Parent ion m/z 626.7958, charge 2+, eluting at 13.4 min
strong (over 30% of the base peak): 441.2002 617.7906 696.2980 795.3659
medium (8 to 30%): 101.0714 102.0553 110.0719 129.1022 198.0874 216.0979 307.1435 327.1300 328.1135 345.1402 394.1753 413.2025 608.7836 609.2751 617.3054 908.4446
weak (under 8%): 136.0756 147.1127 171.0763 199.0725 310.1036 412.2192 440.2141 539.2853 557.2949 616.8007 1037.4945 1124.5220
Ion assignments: 147.1127 y1 +K, 307.1435 y2 +C[Carbamidomethyl], 394.1753 y3 +S, 696.2980 y6 +SSQ, 795.3659 y7 +V, 908.4446 y8 +L, 1037.4945 y9 +E, 1124.5220 y10 +S, 216.0979 b2 +QS, 345.1402 b3 +E, 557.2949 b5 +LV, 129.1022 y1-H2O, 198.0874 b2-H2O, 199.0725 b2-NH3, 327.1300 b3-H2O, 328.1135 b3-NH3, 440.2141 b4-H2O, 441.2002 b4-NH3, 539.2853 b5-H2O, 101.0714 a1, 617.7906 precursor-H2O 2+, 102.0553 imm. E
Proposed sequence: QSELVSSQSC[Carbamidomethyl]K
Assignment confidence: confident, 99%
Calculated mass: 1251.5765 Da | Mass error: +0.4 ppm | Cleavages seen: 8 of 10 | Measured neutral mass: 1251.577 Da

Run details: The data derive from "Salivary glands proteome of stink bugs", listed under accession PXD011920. Recorded for this sample: material: salivary glands (mature females); extract: soluble protein, trypsin digest. Protease for the digest: trypsin. Spectra were acquired on Q Exactive Plus.